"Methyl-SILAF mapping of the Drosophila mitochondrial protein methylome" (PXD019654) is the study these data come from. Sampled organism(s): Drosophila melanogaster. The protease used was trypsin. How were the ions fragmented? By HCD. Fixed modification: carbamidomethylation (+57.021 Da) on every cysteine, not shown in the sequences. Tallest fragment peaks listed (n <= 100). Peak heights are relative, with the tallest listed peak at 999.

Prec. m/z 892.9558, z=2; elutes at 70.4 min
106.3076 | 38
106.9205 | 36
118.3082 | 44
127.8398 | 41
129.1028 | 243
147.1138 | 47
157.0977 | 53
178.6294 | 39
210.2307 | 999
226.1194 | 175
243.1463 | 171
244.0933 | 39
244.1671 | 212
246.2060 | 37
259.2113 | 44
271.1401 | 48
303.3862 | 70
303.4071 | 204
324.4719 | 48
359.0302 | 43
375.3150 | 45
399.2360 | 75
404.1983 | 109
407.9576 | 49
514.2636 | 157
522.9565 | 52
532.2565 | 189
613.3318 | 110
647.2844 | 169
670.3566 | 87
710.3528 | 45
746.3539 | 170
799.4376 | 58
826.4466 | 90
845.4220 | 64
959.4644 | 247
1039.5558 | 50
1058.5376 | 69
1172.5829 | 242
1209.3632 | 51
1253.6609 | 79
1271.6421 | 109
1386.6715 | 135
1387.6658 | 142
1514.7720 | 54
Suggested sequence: GVNKDVNVNVVDQCPK (99%)
Molecular formula: C74H125N23O26S
Mass error: +4.7 ppm
Matched intensity: 59%
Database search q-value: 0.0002
Peak assignments: 129.10 a2 | 147.11 y1 | 157.10 b2 | 243.15 a3 | 244.09 internal DQ | 244.17 y2 | 271.14 b3 | 399.24 b4 | 404.20 y3 | 514.26 b5 | 532.26 y4 | 613.33 b6 | 647.28 y5 | 710.35 b7-17 | 746.35 y6 | 826.45 b8 | 845.42 y7 | 959.46 y8 | 1039.56 b10 | 1058.54 y9 | 1172.58 y10 | 1253.66 b12 | 1271.64 y11 | 1386.67 y12 | 1387.67 y12 13C | 1514.77 y13